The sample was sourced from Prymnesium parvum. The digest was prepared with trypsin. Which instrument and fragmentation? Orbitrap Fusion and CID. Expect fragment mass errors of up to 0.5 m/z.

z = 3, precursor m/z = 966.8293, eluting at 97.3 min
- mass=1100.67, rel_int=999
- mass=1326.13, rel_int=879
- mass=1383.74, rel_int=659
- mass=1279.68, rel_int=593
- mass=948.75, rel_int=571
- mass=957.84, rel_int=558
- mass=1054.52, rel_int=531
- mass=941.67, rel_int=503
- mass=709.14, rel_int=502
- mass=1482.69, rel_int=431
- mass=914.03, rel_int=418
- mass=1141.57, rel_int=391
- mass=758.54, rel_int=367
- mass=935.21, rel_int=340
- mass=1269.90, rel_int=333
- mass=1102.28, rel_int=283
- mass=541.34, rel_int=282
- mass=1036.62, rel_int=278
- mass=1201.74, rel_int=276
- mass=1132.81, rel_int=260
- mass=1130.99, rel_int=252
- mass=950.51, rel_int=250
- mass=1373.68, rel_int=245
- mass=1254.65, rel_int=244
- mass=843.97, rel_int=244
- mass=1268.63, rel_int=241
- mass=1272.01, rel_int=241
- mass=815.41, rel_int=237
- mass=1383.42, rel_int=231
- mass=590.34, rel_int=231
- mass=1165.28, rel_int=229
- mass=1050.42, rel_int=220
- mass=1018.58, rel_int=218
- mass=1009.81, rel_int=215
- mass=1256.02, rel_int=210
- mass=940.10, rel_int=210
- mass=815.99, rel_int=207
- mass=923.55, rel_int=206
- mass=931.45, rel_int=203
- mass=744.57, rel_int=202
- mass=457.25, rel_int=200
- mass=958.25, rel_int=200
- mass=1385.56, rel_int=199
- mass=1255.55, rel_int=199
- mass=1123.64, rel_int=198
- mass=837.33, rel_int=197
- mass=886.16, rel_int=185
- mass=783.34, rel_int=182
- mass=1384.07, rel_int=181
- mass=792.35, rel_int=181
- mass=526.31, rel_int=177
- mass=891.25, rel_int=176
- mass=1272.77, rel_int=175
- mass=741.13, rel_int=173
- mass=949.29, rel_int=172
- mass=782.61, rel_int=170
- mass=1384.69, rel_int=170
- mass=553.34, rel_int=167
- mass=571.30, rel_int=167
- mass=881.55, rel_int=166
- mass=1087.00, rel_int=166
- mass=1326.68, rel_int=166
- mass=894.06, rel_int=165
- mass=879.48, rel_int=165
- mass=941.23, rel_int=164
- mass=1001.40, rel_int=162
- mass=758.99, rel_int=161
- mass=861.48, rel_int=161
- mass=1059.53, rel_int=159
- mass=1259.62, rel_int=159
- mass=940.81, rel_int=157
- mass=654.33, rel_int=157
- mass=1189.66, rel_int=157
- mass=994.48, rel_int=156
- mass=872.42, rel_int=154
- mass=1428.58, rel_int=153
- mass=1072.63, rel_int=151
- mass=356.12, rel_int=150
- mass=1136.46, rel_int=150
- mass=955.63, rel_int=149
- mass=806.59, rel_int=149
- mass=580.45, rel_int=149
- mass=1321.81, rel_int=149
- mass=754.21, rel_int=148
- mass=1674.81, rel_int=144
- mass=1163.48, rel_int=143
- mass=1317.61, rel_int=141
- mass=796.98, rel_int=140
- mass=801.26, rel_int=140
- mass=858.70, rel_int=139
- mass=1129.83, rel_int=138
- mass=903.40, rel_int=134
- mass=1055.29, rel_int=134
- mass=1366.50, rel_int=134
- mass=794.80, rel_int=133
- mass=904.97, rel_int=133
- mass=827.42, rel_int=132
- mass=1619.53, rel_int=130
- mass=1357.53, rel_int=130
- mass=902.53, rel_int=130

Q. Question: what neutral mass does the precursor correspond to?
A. 2897.466 Da, which is the difference m/z − 1.00728 multiplied by 3.

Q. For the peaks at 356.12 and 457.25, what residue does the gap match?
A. The match is threonine (T): gap 101.13, residue mass 101.05.

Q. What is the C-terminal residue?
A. Residue: lysine (K).

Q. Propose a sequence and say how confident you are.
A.
#1 (ac)-VDVTNKPQIIEHVNQSLSQTVYDTK, 0.99

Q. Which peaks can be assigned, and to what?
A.
356.12 → b3
457.25 → b4
526.31 → y4
553.34 → b5-H2O
571.30 → b5
709.14 → b12 2+
758.54 → b13 2+
806.59 → b14-H2O 2+
815.41 → b14 2+
879.48 → b15 2+
914.03 → b16-H2O 2+ or y24-H2O 3+
931.45 → y16 2+
941.67 → y8
1054.52 → y9
1087.00 → b19 2+
1100.67 → y19 2+
1141.57 → y10
1268.63 → b22 2+
1269.90 → y11
1272.01 → y22 2+
1279.68 → b11
1321.81 → y23 2+
1326.13 → b23 2+
1383.74 → y12
1482.69 → y13